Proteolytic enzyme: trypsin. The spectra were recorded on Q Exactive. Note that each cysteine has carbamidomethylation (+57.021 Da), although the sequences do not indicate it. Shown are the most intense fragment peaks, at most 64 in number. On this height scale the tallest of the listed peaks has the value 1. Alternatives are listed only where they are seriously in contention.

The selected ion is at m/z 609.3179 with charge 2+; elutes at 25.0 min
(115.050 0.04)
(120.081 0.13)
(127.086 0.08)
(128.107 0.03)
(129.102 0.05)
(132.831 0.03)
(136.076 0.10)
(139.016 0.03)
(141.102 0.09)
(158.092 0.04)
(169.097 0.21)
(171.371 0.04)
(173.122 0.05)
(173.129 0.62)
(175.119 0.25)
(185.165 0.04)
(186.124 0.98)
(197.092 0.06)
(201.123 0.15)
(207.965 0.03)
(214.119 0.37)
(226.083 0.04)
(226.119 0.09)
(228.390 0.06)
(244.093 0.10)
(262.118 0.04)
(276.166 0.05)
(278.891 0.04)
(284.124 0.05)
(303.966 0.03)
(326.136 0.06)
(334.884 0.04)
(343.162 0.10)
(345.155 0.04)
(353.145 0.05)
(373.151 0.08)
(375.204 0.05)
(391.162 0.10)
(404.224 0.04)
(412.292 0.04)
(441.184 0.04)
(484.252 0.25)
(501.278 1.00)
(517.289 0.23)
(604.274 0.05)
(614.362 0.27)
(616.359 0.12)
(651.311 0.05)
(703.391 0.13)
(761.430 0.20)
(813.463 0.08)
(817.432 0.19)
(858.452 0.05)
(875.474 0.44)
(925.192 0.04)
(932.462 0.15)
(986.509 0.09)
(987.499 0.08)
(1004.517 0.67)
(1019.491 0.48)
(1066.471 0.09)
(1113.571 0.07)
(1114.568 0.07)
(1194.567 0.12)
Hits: {"NVENFIPQTR": "high"}
Elemental formula: C53H84N16O17
Precursor mass error: +1.0 ppm
Bonds covered: 8 of 9
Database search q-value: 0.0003
Residues whose order the peaks leave open: N1-V2
Annotated peaks:
immonium F 120.081
y1-NH3 158.092
y1 175.119
a2 186.124
b2-NH3 197.092
b2 214.119
internal EN-H2O 226.083
internal PQ 226.119
internal EN 244.093
internal NF 262.118
y2 276.166
b3-NH3 326.136
b3 343.162
internal ENF-H2O 373.151
internal NFI 375.204
internal ENF 391.162
y3 404.224
y4-NH3 484.252
y4 501.278
b5 604.274
y5 614.362
y6 761.430
y7-NH3 858.452
y7 875.474
y8-H2O 986.509
y8-NH3 987.499
y8 1004.517